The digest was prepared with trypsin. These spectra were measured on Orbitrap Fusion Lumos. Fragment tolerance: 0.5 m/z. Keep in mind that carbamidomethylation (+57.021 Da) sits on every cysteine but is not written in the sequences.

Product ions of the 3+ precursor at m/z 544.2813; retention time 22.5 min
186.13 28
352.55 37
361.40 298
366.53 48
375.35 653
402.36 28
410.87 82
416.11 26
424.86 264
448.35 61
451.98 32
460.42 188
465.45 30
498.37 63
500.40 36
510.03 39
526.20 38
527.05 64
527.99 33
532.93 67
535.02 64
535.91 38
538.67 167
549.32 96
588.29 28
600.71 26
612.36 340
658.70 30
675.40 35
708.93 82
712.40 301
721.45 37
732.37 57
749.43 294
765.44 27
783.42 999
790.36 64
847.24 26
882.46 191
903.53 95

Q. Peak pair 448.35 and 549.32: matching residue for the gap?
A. Gap of 100.97 observed, consistent with residue mass 101.05 for threonine (T).

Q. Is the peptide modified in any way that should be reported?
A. None to report.

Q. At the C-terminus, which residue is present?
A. R, arginine.

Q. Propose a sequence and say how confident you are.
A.
1. RLVENHVAYTGSER 0.99

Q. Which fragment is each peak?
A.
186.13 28 unassigned
352.55 37 unassigned
361.40 298 unassigned
366.53 48 unassigned
375.35 653 b6++
402.36 28 unassigned
410.87 82 unassigned
416.11 26 unassigned
424.86 264 b7++
448.35 61 y4
451.98 32 unassigned
460.42 188 b8++
465.45 30 unassigned
498.37 63 b4
500.40 36 unassigned
510.03 39 unassigned
526.20 38 unassigned
527.05 64 unassigned
527.99 33 unassigned
532.93 67 b9-H2O++
535.02 64 unassigned
535.91 38 unassigned
538.67 167 precursor-H2O+++
549.32 96 y5
588.29 28 unassigned
600.71 26 unassigned
612.36 340 b5
658.70 30 unassigned
675.40 35 unassigned
708.93 82 unassigned
712.40 301 y6
721.45 37 a6
732.37 57 b6-NH3
749.43 294 b6
765.44 27 y7-H2O
783.42 999 y7
790.36 64 unassigned
847.24 26 unassigned
882.46 191 y8
903.53 95 unassigned